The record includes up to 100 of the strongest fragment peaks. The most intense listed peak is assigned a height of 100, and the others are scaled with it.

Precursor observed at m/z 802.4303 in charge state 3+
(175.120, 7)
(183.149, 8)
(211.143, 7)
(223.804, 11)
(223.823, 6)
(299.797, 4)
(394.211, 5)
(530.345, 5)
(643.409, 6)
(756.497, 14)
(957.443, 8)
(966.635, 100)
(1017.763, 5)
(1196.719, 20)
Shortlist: {"EWKTPGFEYATEPIILELLR": 0.90}
Modified residues: none
Formula: C114H173N25O32
Calculated mass: 2404.2678 Da
Precursor error: +0.5 ppm
Explained intensity: 82%
Bonds covered: 5 of 19
From protein: Uncharacterized protein (NVIE_009300, A0A060HIK8)
Ion assignments:
y1 175.120
y5 643.409
y6 756.497
y8 966.635
y10 1196.719
b8-H2O 957.443
int. PI-CO 183.149
int. PI 211.143

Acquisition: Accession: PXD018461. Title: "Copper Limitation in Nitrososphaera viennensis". Taxonomy: Nitrososphaera viennensis EN76. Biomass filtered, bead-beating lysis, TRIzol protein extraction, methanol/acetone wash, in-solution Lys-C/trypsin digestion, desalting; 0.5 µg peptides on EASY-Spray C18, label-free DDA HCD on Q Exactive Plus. Recorded for this sample: strain: EN76; material: cells; treatment: copper limitation (TETA chelator); time: 13 days; extract: TRIzol protein extract. Proteins were subjected to digestion with trypsin. Acquired on Q Exactive Plus. Note that fragments of known charge are reported as if singly charged.